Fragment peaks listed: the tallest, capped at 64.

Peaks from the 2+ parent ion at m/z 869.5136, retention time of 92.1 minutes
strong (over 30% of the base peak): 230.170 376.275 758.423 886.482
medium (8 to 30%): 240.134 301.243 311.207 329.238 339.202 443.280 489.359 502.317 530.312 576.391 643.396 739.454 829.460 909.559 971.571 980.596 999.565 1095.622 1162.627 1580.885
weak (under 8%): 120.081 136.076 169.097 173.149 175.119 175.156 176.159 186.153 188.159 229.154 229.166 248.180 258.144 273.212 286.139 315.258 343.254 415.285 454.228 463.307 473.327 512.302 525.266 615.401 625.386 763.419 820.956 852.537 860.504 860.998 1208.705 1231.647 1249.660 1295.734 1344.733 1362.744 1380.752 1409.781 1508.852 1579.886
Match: (tmt)-VNSLDAGIYSLK(tmt)
Probability: 0.99
Calculated monoisotopic mass: 1737.0078 Da | Cleavages seen: 11 of 11 | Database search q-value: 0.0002 | Species: Drosophila melanogaster | Measured neutral mass: 1737.013 Da | Order not shown by the fragments: none
What each peak is: 136.076 = Imm-Y, 230.170 = tag ion, 301.243 = a1, 329.238 = b1, 376.275 = y1, 415.285 = a2, 443.280 = b2, 489.359 = y2, 502.317 = a3, 512.302 = b3-H2O, 530.312 = b3, 576.391 = y3, 615.401 = a4, 625.386 = b4-H2O, 643.396 = b4, 739.454 = y4, 758.423 = b5, 829.460 = b6, 852.537 = y5, 860.504 = precursor-H2O++, 860.998 = precursor-NH3++, 886.482 = b7, 909.559 = y6, 971.571 = a8, 980.596 = y7, 999.565 = b8, 1095.622 = y8, 1162.627 = b9, 1208.705 = y9, 1231.647 = b10-H2O, 1249.660 = b10, 1295.734 = y10, 1344.733 = b11-H2O, 1362.744 = b11, 1409.781 = y11

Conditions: Source species: Drosophila melanogaster. Sample details: run type: fraction series; strain: w1118; material: thorax (skeletal muscle), male; mixed conditions: age 1 week and 8 weeks; fraction: 1. The peptides result from digestion with trypsin. Fragmentation: HCD; instrument: Orbitrap Fusion.